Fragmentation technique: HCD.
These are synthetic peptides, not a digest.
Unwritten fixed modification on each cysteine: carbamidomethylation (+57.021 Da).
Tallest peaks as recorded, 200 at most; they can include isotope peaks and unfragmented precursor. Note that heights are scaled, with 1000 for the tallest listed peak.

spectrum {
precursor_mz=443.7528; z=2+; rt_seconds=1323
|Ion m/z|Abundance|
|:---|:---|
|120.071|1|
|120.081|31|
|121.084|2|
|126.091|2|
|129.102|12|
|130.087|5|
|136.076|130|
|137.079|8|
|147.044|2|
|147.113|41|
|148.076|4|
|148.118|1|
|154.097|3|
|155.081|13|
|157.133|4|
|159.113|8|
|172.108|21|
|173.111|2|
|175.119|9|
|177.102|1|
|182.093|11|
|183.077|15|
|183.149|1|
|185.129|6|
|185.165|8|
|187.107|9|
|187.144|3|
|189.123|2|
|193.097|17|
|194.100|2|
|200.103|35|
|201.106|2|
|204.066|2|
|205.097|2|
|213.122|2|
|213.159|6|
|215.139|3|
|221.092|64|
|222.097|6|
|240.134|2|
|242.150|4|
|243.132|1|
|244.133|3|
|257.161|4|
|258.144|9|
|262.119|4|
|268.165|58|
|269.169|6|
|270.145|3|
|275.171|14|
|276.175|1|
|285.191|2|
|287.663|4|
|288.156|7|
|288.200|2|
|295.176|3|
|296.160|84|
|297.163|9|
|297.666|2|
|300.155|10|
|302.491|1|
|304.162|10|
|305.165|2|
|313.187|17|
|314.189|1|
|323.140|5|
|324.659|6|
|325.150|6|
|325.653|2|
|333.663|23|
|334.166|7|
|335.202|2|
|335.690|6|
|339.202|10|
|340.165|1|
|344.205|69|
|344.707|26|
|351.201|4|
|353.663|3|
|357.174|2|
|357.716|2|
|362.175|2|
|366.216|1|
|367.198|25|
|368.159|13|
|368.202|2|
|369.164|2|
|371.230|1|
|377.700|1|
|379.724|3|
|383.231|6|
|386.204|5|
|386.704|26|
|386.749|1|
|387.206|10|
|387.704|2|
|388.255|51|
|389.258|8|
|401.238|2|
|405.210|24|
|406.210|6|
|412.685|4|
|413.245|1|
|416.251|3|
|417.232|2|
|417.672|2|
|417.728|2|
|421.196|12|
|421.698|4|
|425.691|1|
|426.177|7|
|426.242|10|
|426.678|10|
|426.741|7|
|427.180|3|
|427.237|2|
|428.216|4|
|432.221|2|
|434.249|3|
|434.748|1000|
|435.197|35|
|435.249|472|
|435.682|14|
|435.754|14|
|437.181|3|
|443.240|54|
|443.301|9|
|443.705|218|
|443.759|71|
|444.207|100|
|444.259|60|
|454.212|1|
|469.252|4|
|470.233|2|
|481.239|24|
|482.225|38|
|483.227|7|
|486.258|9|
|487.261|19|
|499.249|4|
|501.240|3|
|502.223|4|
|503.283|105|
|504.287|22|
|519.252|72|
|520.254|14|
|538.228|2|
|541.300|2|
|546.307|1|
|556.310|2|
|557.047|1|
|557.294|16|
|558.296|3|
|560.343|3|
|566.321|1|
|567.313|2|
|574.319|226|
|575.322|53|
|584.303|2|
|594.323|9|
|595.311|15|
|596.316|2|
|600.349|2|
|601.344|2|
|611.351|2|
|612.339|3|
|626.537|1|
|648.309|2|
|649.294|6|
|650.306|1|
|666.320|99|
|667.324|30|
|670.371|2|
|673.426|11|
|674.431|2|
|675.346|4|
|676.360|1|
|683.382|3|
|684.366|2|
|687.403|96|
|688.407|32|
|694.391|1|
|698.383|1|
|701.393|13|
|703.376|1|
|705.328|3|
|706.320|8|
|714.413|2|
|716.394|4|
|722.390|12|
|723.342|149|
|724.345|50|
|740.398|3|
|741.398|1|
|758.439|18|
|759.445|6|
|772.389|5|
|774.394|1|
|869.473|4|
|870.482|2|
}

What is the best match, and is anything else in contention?
QAIADLQK, high, 99%

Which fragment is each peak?
129.102 -> y1-18, 130.087 -> y1-17, 147.113 -> y1, 148.118 -> y1 isotope, 157.133 -> AI-28 internal, 172.108 -> a2, 173.111 -> a2 isotope, 182.093 -> b2-18, 183.077 -> b2-17, 185.129 -> AI internal, 200.103 -> b2, 201.106 -> b2 isotope, 242.150 -> LQ internal, 257.161 -> y2-18, 258.144 -> y2-17, 275.171 -> y2, 276.175 -> y2 isotope, 285.191 -> a3, 287.663 -> y5^2+, 295.176 -> b3-18, 296.160 -> b3-17, 297.163 -> b3-17 isotope, 300.155 -> IAD internal, 313.187 -> b3, 314.189 -> b3 isotope, 335.202 -> y6-18^2+, 335.690 -> y6-17^2+, 344.205 -> y6^2+, 344.707 -> y6^2+ isotope, 357.174 -> DLQ internal, 366.216 -> b4-18, 367.198 -> b4-17, 368.202 -> b4-17 isotope, 371.230 -> y3-17, 379.724 -> y7^2+, 388.255 -> y3, 389.258 -> y3 isotope, 428.216 -> ADLQ internal, 434.748 -> precursor-18^2+, 435.249 -> precursor-18^2+ isotope, 435.754 -> precursor-18^2+ 2nd isotope, 481.239 -> b5-18, 482.225 -> b5-17, 483.227 -> b5-17 isotope, 486.258 -> y4-17, 499.249 -> b5, 503.283 -> y4, 504.287 -> y4 isotope, 556.310 -> y5-18, 557.294 -> y5-17, 558.296 -> y5-17 isotope, 574.319 -> y5, 575.322 -> y5 isotope, 594.323 -> b6-18, 595.311 -> b6-17, 596.316 -> b6-17 isotope, 612.339 -> b6, 670.371 -> y6-17, 687.403 -> y6, 688.407 -> y6 isotope, 740.398 -> b7, 741.398 -> b7 isotope, 758.439 -> y7, 759.445 -> y7 isotope
Likely interfering peptide: YGFNTER (2+), giving 175.119 -> y1, 221.092 -> b2, 304.162 -> y2, 368.159 -> b3, 405.210 -> y3, 519.252 -> y4, 666.320 -> y5, 723.342 -> y6